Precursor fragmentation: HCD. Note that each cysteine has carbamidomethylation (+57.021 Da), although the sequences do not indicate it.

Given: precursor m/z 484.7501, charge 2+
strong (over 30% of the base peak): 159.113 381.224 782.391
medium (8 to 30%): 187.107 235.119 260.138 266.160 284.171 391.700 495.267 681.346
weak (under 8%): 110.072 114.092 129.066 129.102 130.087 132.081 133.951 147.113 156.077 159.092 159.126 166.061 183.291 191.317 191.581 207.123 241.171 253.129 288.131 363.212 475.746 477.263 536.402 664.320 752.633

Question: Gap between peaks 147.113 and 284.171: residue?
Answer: The interval measures 137.058 and matches histidine (H), residue mass 137.059.

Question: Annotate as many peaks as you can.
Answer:
| m/z | ion |
|---|---|
| 110.072 | imm. H |
| 129.102 | y1-H2O |
| 130.087 | y1-NH3 |
| 147.113 | y1 |
| 159.092 | imm. W |
| 159.113 | a2 |
| 187.107 | b2 |
| 207.123 | int PH-CO |
| 235.119 | int PH |
| 260.138 | int TW-CO |
| 266.160 | y2-H2O |
| 284.171 | y2 |
| 288.131 | int TW |
| 363.212 | y3-H2O |
| 381.224 | y3 |
| 391.700 | y6++ |
| 475.746 | precursor-H2O++ |
| 495.267 | y4 |
| 664.320 | y5-NH3 |
| 681.346 | y5 |
| 782.391 | y6 |

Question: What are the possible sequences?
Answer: SVTWNPHK
P(correct): 99%